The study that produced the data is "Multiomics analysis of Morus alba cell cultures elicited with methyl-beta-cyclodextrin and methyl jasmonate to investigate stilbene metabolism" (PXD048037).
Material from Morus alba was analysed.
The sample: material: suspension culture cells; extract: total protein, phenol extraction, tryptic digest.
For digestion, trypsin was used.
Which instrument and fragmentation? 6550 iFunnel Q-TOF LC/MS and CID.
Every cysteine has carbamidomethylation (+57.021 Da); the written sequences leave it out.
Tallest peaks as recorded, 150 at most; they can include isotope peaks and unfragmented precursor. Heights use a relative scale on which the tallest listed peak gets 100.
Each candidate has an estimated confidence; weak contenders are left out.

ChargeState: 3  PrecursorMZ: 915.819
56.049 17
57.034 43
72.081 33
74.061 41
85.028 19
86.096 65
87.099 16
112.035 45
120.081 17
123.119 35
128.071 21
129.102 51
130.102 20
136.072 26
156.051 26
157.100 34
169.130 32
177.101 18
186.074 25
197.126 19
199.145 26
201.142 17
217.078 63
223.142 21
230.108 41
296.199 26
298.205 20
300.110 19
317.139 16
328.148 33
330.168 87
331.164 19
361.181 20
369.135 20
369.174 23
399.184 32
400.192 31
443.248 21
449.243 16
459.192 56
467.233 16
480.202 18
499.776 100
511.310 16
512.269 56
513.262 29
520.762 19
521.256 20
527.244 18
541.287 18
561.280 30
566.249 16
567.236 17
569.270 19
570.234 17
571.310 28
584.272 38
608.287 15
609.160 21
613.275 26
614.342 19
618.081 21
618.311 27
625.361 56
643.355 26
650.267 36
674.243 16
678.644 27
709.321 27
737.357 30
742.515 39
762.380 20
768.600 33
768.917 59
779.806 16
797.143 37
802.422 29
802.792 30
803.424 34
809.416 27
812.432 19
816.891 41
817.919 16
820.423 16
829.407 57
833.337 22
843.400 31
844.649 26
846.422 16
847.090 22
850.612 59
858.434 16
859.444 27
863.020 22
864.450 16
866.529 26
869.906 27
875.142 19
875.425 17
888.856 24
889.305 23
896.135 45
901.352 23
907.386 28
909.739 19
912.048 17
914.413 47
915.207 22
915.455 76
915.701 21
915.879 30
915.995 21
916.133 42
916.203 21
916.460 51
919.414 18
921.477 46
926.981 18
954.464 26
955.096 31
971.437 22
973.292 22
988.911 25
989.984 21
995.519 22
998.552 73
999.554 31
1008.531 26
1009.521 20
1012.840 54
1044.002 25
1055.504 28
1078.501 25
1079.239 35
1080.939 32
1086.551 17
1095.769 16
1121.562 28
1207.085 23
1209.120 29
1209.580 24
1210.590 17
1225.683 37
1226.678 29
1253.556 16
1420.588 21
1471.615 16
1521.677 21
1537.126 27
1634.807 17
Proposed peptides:
- SELISISYTQSPDVGGLPVALGGELKD (highly likely, 90%)
Modified residues: none; Elemental formula: C121H197N29O43; Theoretical neutral mass: 2744.4120 Da; Share of listed intensity explained: 24%; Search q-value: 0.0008; Source protein: Uncharacterized protein (L484_023870, W9RTT6); Protein positions: 59-85; Measured neutral mass: 2744.435 Da; Stretches of unproven order: S1-E2, S5-I6, T9-Q10, P12-V14, P18-V19, A20-L21, G23-D27
Peaks accounted for: 561.280 (y5); 618.311 (y6); 802.422 (y8); 998.552 (y10); 499.776 (y10^2); 1225.683 (y13); 768.917 (y16^2); 812.432 (y17^2); 926.981 (y19^2); 1008.531 (y20^2); 217.078 (b2); 330.168 (b3); 443.248 (b4); 643.355 (b6); 1209.580 (b11); 1634.807 (b16); 803.424 (y17-H2O^2); 512.269 (b5-H2O); 625.361 (b6-H2O); 369.174 (internal PDVG); 399.184 (internal SPDV); 72.081 (imm V); 86.096 (imm L/I); 87.099 (imm L/I isotope); 999.554 (y10 isotope); 1210.590 (b11 isotope); 1226.678 (y13 isotope)